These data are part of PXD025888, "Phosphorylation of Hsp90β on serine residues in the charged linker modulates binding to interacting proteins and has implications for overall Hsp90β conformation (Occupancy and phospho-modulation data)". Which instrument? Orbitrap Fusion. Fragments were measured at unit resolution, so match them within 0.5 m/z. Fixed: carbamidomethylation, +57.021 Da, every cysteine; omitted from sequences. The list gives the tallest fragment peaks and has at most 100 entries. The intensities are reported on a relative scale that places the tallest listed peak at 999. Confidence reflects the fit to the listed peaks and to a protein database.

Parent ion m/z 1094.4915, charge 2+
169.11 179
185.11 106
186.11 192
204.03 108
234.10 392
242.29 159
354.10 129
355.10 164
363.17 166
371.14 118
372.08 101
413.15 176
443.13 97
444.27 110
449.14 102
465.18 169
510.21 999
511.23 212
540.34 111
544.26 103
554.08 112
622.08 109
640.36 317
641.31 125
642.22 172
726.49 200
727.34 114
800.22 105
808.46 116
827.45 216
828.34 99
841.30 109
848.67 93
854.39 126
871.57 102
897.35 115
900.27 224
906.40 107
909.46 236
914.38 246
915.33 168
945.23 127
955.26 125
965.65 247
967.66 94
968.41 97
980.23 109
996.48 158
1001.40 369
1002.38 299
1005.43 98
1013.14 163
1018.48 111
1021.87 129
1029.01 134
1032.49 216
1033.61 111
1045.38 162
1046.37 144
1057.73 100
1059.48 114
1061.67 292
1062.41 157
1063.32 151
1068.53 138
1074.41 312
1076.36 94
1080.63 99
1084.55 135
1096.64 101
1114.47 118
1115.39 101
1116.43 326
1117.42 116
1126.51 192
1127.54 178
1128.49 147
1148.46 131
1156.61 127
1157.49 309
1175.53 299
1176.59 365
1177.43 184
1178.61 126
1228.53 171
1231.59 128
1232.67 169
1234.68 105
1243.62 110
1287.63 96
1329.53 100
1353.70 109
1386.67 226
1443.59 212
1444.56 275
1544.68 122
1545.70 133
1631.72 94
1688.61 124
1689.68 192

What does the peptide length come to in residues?
It has 22 residues.

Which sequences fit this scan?
1) GQGEQGSTGGTNISSTSEPK(+8.01)EE (prob. 0.99)

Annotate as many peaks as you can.
- 413.15: y3 +K(+8.01)EE
- 510.21: y4 +P
- 827.45: y7 +TSE
- 914.38: y8 +S
- 1001.40: y9 +S
- 1114.47: y10 +I
- 1228.53: y11 +N
- 1329.53: y12 +T
- 1386.67: y13 +G
- 1443.59: y14 +G
- 1544.68: y15 +T
- 1631.72: y16 +S
- 1688.61: y17 +G
- 186.11: b2 +GQ
- 372.08: b4 +GE
- 1074.41: b12
- 897.35: y8-17
- 169.11: b2-17
- 354.10: b4-18
- 355.10: b4-17
- 841.30: b10-18
- 1444.56: b16-18
- 511.23: y4 M+1
- 828.34: y7 M+1
- 915.33: y8 M+1
- 1002.38: y9 M+1
- 1115.39: y10 M+1
- 1545.70: y15 M+1

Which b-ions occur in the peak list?
b2, b4 and b12.